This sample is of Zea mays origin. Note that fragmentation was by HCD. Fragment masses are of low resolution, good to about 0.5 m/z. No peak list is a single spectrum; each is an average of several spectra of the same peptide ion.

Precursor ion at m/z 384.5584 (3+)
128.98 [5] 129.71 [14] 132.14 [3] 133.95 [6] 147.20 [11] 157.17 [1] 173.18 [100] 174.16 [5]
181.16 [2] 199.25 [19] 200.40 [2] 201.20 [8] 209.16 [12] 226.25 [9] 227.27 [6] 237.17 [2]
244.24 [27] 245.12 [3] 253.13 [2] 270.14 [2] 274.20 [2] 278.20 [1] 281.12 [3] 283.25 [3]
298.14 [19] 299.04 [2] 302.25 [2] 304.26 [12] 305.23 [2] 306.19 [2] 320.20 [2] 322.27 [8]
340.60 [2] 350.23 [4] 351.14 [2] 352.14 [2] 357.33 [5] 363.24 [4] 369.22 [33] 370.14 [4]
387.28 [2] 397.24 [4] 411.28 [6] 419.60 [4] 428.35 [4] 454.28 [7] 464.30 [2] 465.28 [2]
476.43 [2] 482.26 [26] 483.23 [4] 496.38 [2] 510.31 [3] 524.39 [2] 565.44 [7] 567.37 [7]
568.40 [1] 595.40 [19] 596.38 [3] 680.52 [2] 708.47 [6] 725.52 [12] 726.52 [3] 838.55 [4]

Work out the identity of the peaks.
mz,ion
147.20,y1
244.24,y2
357.33,y3
428.35,y4
565.44,y5
283.25,y5++
725.52,y6
838.55,y7
201.20,b2
226.25,y2-H2O
173.18,a2
726.52,y6 13C

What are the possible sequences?
SLLLC(+57.02)HALPK (99%)

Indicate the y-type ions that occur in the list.
y1, y2, y3, y4, y5, y6 and y7.

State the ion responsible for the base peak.
For m/z 173.18, the assignment is a2: the first 2 residues (SL), charge 1+, minus CO.

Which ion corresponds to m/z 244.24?
The annotation at m/z 244.24 is y2, which stands for the last 2 residues (PK), charge 1+.

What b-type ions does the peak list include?
b2.